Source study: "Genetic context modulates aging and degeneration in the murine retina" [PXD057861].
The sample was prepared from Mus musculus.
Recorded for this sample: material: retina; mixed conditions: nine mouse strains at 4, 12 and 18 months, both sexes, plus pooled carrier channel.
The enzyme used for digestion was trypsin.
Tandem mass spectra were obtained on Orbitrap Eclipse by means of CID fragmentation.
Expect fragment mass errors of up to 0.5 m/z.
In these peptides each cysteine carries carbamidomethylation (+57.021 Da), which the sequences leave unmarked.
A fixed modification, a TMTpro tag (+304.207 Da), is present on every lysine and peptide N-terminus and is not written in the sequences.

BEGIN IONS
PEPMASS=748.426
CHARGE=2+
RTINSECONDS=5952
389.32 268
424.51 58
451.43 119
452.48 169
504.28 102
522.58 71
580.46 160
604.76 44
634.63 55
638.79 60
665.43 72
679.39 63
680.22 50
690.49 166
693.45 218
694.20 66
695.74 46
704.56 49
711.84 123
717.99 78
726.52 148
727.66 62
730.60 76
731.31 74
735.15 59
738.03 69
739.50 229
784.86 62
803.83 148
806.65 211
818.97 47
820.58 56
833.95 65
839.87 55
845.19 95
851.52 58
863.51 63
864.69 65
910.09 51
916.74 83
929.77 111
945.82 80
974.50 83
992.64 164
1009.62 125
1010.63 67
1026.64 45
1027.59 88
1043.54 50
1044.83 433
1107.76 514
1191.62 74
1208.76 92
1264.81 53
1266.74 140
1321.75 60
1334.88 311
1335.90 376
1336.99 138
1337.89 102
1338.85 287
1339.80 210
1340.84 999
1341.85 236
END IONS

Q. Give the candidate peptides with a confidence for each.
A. FQLLGEDTLR
Confidence: confident
Runners-up: none in contention

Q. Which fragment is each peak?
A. [(389.32, "y3"), (424.51, "a1"), (452.48, "b1"), (504.28, "y4"), (580.46, "b2"), (665.43, "a3"), (690.49, "y6"), (693.45, "b3"), (739.50, "prec-H2O++"), (806.65, "b4"), (863.51, "b5"), (916.74, "y8"), (992.64, "b6"), (1026.64, "y9-H2O"), (1027.59, "y9-NH3"), (1044.83, "y9"), (1107.76, "b7"), (1191.62, "b8-NH3"), (1208.76, "b8"), (1321.75, "b9")]

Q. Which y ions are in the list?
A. y3, y4, y6, y8 and y9.